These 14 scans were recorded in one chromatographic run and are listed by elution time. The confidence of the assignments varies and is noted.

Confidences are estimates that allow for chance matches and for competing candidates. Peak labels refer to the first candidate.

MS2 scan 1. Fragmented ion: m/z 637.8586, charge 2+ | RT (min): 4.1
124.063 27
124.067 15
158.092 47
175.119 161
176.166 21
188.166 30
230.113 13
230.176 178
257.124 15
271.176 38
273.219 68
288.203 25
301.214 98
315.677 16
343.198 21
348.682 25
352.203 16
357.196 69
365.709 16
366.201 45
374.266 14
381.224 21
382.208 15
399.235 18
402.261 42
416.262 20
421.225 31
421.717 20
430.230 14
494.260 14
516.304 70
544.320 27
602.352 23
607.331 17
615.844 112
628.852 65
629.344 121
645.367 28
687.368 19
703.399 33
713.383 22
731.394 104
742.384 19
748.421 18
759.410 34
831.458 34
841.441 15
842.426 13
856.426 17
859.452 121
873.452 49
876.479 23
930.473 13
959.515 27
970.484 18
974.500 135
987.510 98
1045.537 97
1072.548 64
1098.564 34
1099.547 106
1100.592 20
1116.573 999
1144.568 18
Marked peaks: y1 +R at 175.119, y2 +L at 288.203, y3 +Q at 416.262, y4 +Q at 544.320, y5 +T at 645.367, y6 +N at 759.410, y7 +N at 873.452, y8 +T at 974.500, b5 at 731.394, b6 +Q at 859.452, b7 +Q at 987.510, b8 +L at 1100.592, y1-17 at 158.092, y2-17 at 271.176, y3-17 at 399.235, y6-17 at 742.384, y7-17 at 856.426, b5-18 at 713.383, b6-18 at 841.441, b6-17 at 842.426, b7-17 at 970.484, a6 at 831.458, a7 at 959.515, p-18^2 at 628.852, p-17^2 at 629.344
Top hit: [TMT6plex]-ATNNTQQLR, probability 0.99

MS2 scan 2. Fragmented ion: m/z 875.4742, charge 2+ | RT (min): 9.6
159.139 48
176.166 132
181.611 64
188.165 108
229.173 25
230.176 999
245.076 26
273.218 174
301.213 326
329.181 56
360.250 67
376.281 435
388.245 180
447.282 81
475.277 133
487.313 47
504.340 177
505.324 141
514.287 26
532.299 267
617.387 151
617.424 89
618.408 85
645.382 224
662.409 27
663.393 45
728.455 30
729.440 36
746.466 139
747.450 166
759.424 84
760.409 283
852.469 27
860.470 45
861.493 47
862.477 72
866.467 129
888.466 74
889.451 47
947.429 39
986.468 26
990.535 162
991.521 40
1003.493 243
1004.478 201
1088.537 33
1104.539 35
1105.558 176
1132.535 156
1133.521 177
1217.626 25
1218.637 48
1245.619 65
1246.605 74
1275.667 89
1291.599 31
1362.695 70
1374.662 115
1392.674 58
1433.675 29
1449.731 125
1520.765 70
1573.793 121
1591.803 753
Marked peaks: y1 +K[TMT6plex] at 376.281, y2 +Q at 504.340, y3 +I at 617.424, y4 +E at 746.466, y5 +D at 861.493, y6 +E at 990.535, y7 +N[Deamidated] at 1105.558, y8 +L at 1218.637, y9 +G at 1275.667, y10 +S at 1362.695, y11 +S at 1449.731, b1 +[TMT6plex]-A at 301.213, b2 +S at 388.245, b3 +S at 475.277, b4 +G at 532.299, b5 +L at 645.382, b6 +N[Deamidated] at 760.409, b7 +E at 889.451, b8 +D at 1004.478, b9 +E at 1133.521, b10 +I at 1246.605, b11 +Q at 1374.662, y2-17 at 487.313, y4-18 at 728.455, y4-17 at 729.440, y7-17 at 1088.537, b4-18 at 514.287, b8-18 at 986.468, a1 at 273.218, a2 at 360.250, a3 at 447.282, a5 at 617.387, p-18^2 at 866.467, internal N[Deamidated]E at 245.076
Top hit: [TMT6plex]-ASSGLN[Deamidated]EDEIQK[TMT6plex], probability 0.85; or [TMT6plex]-ASSGLNEDEIQ[Deamidated]K[TMT6plex], probability 0.05
Positional isomers that this scan does not fully resolve.

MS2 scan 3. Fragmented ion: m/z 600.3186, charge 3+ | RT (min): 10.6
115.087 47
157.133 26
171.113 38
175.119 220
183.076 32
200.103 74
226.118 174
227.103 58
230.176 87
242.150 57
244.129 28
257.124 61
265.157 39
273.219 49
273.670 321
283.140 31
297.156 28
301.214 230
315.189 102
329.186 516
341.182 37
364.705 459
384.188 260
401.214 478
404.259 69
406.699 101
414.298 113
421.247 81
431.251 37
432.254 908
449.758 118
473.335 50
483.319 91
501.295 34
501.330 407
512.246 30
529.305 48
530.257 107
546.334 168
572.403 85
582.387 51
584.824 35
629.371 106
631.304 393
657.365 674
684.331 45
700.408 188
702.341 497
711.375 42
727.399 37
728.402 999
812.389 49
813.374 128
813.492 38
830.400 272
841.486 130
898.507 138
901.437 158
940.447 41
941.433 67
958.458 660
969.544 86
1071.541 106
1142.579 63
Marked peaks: y1 +R at 175.119, y3 +PE at 401.214, y4 +E at 530.257, y5 +T at 631.304, y6 +A at 702.341, y7 +Q at 830.400, y8 +A at 901.437, y9 +G at 958.458, y10 +L at 1071.541, y11 +A at 1142.579, b3 +[TMT6plex]-AMP at 529.305, b4 +Q at 657.365, b5 +A at 728.402, b6 +L at 841.486, b7 +G at 898.507, b8 +A at 969.544, y3-17 at 384.188, y4-18 at 512.246, y6-18 at 684.331, y7-18 at 812.389, y7-17 at 813.374, y7-18^2 at 406.699, y9-18 at 940.447, y9-17 at 941.433, b5-17 at 711.375, internal LG at 171.113, internal QA at 200.103, internal PQ at 226.118, internal EP at 227.103, internal ALG at 242.150, internal GAQ at 257.124, internal PQA at 297.156
Top hit: [TMT6plex]-AMPQALGAQATEPER, probability 0.99

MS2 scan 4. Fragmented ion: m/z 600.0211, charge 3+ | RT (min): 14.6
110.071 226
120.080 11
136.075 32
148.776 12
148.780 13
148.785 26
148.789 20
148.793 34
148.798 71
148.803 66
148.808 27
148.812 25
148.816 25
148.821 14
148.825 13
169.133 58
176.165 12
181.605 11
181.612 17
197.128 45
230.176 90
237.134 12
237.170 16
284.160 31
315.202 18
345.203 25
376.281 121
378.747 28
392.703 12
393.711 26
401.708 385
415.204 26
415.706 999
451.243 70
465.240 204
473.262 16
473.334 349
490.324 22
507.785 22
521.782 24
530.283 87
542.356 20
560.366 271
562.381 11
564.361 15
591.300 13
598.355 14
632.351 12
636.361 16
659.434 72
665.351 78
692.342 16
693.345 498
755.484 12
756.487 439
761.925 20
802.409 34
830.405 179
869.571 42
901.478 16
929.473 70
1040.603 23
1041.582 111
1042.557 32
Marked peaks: y1 +K[TMT6plex] at 376.281, y2 +P at 473.334, y2^2 at 237.170, y3 +S at 560.366, y4 +V at 659.434, y5 +P at 756.487, y5^2 at 378.747, y6 +I at 869.571, b1 +[TMT6plex]-D at 345.203, b2 +Q at 473.262, b3 +G at 530.283, b4 +Y at 693.345, b5 +H at 830.405, b5^2 at 415.706, b6 +V at 929.473, b6^2 at 465.240, b7 +I at 1042.557, b7^2 at 521.782, y3-18 at 542.356, a4 at 665.351, a5 at 802.409, a6 at 901.478, internal PV-28 at 169.133, internal PV at 197.128, internal HV at 237.134, internal PVS at 284.160, Imm-H at 110.071, Imm-Y at 136.075
Top hit: [TMT6plex]-DQGYHVIPVSPK[TMT6plex], probability 0.99

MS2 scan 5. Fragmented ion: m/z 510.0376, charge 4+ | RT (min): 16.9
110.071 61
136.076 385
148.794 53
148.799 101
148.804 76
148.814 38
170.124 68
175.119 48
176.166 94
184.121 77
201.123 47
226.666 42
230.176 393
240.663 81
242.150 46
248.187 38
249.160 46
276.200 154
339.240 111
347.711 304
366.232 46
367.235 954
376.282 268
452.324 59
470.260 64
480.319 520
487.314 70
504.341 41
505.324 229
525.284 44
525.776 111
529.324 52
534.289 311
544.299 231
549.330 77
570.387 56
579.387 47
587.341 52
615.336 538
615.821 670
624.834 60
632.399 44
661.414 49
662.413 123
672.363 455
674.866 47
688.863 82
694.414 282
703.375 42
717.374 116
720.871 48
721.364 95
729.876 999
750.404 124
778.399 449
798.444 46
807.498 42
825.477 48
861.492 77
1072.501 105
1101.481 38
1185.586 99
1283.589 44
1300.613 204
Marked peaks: none made
Top hit: no reliable match

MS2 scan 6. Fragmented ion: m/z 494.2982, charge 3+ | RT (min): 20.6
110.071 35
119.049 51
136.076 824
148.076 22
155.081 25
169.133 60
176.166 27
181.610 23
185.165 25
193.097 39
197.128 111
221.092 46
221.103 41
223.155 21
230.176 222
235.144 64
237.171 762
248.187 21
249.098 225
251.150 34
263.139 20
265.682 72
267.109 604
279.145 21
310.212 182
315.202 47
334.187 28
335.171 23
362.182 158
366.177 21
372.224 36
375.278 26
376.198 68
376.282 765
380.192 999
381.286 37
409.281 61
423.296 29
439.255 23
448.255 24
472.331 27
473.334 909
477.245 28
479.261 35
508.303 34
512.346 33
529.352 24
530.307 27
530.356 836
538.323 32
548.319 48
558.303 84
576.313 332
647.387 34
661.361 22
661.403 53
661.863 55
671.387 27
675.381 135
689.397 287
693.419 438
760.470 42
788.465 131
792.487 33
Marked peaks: y1 +K[TMT6plex] at 376.282, y2 +P at 473.334, y2^2 at 237.171, y3 +G at 530.356, y3^2 at 265.682, y4 +Y at 693.419, y5 +V at 792.487, b2 +EH at 267.109, b3 +I at 380.192, b4 +P at 477.245, b5 +V at 576.313, b6 +L at 689.397, b7 +V at 788.465, y3-18 at 512.346, b2-18 at 249.098, b3-18 at 362.182, b5-18 at 558.303, b6-18 at 671.387, a5 at 548.319, a6 at 661.403, internal GP at 155.081, internal PV-28 at 169.133, internal YG-28 at 193.097, internal PV at 197.128, internal YG at 221.092, internal HI-28 at 223.155, internal VY-28 at 235.144, internal HI at 251.150, internal VY at 263.139, internal IPV at 310.212, internal PVLV at 409.281, internal IPVL at 423.296, Imm-H at 110.071, Imm-Y at 136.076
Top hit: EHIPVLVYGPK[TMT6plex], probability 0.99

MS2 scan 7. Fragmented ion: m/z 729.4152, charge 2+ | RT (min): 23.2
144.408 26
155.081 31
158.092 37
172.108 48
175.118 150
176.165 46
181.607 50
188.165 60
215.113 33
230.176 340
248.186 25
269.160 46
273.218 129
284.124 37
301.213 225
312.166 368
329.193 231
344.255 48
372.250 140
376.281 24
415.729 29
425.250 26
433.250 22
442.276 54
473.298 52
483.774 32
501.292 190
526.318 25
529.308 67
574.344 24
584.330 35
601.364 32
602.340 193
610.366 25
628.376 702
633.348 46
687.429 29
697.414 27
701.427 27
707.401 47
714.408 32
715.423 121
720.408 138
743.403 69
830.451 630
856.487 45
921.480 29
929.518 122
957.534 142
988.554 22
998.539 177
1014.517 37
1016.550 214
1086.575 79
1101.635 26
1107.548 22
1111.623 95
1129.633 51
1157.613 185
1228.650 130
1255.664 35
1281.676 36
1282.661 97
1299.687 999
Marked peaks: y1 +R at 175.118, y3 +PG at 329.193, y4 +L at 442.276, y5 +S at 529.308, y6 +V at 628.376, y7 +D at 743.403, y8 +I at 856.487, y9 +T at 957.534, y10 +E at 1086.575, y11 +A at 1157.613, b4 at 602.340, b5 +I at 715.423, b6 +D at 830.451, b7 +V at 929.518, b8 +S at 1016.550, b9 +L at 1129.633, y1-17 at 158.092, y2-17 at 215.113, y3-17 at 312.166, y4-17 at 425.250, y6-18 at 610.366, b4-18 at 584.330, b5-18 at 697.414, b8-18 at 998.539, b9-18 at 1111.623, a8 at 988.554, a9 at 1101.635, p-18^2 at 720.408, internal PG at 155.081
Top hit: [TMT6plex]-AAETIDVSLPGR, probability 0.99

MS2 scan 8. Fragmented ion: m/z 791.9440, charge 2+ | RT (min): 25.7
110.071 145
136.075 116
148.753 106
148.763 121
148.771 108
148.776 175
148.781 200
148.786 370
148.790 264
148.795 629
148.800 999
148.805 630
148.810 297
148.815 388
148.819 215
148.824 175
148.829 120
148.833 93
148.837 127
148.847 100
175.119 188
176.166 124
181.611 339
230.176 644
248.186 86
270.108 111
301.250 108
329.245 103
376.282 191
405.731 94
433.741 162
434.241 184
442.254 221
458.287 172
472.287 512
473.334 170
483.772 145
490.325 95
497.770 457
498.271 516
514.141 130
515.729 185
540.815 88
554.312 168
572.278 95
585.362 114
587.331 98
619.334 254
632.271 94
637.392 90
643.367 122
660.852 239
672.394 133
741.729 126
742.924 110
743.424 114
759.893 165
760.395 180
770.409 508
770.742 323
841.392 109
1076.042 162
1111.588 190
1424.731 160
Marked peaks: y1 +R at 175.119, y4 +PIS at 472.287, b2 +[TMT6plex]-LD at 458.287, b3 +E at 587.331, b9 at 1111.588
Top hit: [TMT6plex]-LDEPGVGVDPISR, probability 0.25

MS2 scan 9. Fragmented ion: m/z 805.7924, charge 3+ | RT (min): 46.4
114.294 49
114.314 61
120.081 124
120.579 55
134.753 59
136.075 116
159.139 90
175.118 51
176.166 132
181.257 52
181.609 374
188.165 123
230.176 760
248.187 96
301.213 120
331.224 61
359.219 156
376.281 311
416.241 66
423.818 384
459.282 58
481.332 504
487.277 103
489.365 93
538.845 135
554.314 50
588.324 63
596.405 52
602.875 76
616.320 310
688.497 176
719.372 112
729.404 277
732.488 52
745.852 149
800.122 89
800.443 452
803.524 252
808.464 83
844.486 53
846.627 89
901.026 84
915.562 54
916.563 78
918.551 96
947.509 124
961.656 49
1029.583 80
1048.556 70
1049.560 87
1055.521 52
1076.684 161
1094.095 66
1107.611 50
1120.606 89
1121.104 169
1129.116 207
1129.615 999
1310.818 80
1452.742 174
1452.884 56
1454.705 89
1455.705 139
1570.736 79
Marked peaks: y1 +K[TMT6plex] at 376.281, y2 +L at 489.365, y3 +K[TMT6plex] at 846.627, y3^2 at 423.818, y4 +D at 961.656, y4^2 at 481.332, y5 +N[Deamidated] at 1076.684, y5^2 at 538.845, y6^2 +Q at 602.875, y9^2 +FTY at 808.464, b1 +[TMT6plex]-E at 359.219, b2 +G at 416.241, b3 +A at 487.277, b4 +E at 616.320, b5 +L at 729.404, b6 +A at 800.443, b7 +F at 947.509, b8 +T at 1048.556, b11 +YQN[Deamidated] at 1454.705, a1 at 331.224, a3 at 459.282, a4 at 588.324, p-17^3 at 800.122, Imm-F at 120.081, Imm-Y at 136.075, b8 iso1 at 1049.560, b11 iso1 at 1455.705
Top hit: [TMT6plex]-EGAELAFTYQN[Deamidated]DK[TMT6plex]LK[TMT6plex], probability 0.99

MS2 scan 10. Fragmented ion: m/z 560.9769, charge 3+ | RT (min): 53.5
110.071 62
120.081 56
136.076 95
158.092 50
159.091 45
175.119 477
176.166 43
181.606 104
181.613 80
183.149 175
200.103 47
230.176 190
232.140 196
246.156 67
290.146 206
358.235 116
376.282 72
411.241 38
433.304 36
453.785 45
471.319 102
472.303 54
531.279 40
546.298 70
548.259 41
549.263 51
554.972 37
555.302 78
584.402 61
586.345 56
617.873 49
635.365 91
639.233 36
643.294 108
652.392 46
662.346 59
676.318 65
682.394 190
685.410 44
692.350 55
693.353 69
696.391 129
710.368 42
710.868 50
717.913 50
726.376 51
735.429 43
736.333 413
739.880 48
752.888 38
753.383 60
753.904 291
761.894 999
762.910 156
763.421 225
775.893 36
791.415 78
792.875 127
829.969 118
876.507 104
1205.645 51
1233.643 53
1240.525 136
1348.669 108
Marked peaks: y1 +R at 175.119, y2 +D at 290.146, y9^2 at 549.263, y11^2 +IL at 662.346, b3 +[TMT6plex]-QIL at 584.402, y1-17 at 158.092, y5-17 at 639.233, p-18^3 at 554.972, p-17^3 at 555.302
Top hit: [TMT6plex]-QILTNIIQSEDR with a sodium ion in place of a proton (+21.982 Da) (unlocalised), probability 0.40

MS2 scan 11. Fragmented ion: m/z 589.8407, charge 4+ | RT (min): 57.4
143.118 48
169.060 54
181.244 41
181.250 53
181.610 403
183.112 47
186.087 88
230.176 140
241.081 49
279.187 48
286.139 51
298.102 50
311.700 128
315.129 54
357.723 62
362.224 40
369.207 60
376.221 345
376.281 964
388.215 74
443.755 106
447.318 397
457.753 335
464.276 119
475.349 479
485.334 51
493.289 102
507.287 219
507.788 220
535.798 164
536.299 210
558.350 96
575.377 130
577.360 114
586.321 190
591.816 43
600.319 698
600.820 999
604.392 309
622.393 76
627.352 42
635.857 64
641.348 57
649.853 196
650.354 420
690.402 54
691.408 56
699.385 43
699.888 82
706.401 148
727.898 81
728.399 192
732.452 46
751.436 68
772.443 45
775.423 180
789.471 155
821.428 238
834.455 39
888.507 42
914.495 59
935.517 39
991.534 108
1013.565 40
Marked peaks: y1 +K[TMT6plex] at 376.281, y2 +V at 475.349, y3 +E at 604.392, y4 +Q at 732.452, y5 +G at 789.471, b3 +[TMT6plex]-VVG at 485.334, b4 +H at 622.393, b4^2 at 311.700, b5 +E at 751.436, b5^2 at 376.221, b6 +Y at 914.495, b6^2 at 457.753, b7 +V at 1013.565, b7^2 at 507.287, b8^2 +G at 535.798, b9^2 +E at 600.319, b10^2 +V at 649.853, b11^2 +V at 699.385, b12^2 +G at 727.898, y4-18^2 at 357.723, y5-17 at 772.443, internal GQ at 186.087, internal VGE at 286.139, internal GQE at 315.129, b7^2 iso1 at 507.788, b8^2 iso1 at 536.299, b9^2 iso1 at 600.820
Top hit: [TMT6plex]-VVGHEYVGEVVGIGQEVK[TMT6plex], probability 0.99

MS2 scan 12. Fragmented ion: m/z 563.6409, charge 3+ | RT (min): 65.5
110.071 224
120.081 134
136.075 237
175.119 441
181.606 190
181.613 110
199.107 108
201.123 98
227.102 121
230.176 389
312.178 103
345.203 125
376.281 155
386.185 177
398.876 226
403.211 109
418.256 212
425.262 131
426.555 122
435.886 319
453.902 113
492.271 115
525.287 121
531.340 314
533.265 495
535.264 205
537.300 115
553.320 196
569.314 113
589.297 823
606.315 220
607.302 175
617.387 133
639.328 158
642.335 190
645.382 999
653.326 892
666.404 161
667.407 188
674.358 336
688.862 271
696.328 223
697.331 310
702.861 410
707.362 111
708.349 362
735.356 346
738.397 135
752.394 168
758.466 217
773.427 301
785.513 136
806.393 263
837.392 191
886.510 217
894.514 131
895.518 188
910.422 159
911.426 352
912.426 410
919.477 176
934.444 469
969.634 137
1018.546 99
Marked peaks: y1 +R at 175.119, y2 +H at 312.178, y3 +I at 425.262, y4 +Q at 553.320, y5 +L at 666.404, y7 +DI at 894.514, b4 at 696.328, b6 +VD at 910.422, Imm-H at 110.071, Imm-Y at 136.075
Top hit: [TMT6plex]-GMDYVDILQIHR, probability 0.99

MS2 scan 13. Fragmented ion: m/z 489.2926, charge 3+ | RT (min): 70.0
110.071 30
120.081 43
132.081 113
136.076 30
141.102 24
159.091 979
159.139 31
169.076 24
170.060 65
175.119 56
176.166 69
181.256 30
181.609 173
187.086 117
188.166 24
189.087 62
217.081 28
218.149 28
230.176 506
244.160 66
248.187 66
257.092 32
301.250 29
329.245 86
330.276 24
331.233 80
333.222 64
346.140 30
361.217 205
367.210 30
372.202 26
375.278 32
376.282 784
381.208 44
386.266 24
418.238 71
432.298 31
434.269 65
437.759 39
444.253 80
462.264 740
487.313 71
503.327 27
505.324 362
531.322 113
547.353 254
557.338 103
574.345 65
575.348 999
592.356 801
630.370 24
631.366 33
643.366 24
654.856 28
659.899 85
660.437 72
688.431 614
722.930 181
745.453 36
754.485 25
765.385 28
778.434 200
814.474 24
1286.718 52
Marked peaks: y1 +K[TMT6plex] at 376.282, y2 +E at 505.324, y3 +S at 592.356, y4 +W at 778.434, b1 +[TMT6plex]-M at 361.217, b2 +T at 462.264, b3 +I at 575.348, b4 +L at 688.431, y2-18 at 487.313, y2-18^2 at 244.160, y3-18 at 574.345, y4-17^2 at 381.208, y5-17^2 at 437.759, b2-18 at 444.253, b3-18 at 557.338, a1 at 333.222, a2 at 434.269, a3 at 547.353, a4 at 660.437, Imm-W at 159.091
Top hit: [TMT6plex]-MTILWSEK[TMT6plex], probability 0.99

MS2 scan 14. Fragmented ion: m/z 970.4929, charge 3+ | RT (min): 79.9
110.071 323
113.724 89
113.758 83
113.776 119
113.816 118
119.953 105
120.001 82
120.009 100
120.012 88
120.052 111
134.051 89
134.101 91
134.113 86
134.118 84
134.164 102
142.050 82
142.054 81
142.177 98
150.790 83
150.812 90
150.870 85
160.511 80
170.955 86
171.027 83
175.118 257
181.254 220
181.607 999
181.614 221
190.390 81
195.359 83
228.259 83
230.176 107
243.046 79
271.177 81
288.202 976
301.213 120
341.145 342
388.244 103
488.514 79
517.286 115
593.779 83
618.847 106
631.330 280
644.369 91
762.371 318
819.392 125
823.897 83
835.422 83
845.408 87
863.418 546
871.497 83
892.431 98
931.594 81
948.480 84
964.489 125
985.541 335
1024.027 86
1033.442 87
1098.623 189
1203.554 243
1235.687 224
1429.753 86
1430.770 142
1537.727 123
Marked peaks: y1 +R at 175.118, y2 +L at 288.202, y5 +QLD at 644.369, y7 +NL at 871.497, y8 +N at 985.541, y9 +L at 1098.623, y10 +H at 1235.687, y12 +GH at 1429.753, b1 +[TMT6plex]-A at 301.213, b2 +S at 388.244, b3 +E at 517.286, b4 +N at 631.330, b5 +M at 762.371, b6 +T at 863.418, b9 +PQD at 1203.554, y2-17 at 271.177, b6-18 at 845.408, a6 at 835.422, p-17^3 at 964.489, internal PQD at 341.145, Imm-H at 110.071
Top hit: [TMT6plex]-ASENMTPQDYIGHHLNNLQLDLR with an M+1 precursor, probability 0.95; or [TMT6plex]-ASENMTPQ[Deamidated]DYIGHHLNNLQLDLR, probability 0.05
The 1 Da shift has two readings: isotope or deamidation.

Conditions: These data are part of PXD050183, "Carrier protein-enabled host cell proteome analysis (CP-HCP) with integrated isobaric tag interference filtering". Origin (species): Escherichia coli. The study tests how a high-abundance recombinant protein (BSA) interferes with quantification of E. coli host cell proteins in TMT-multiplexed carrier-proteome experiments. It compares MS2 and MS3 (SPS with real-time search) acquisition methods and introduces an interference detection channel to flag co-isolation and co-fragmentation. Experimental condition: strain: DH5-alpha; material: cell lysate digest; medium: LB broth. enzyme=trypsin. Fragmentation by HCD; spectra measured on Orbitrap Fusion.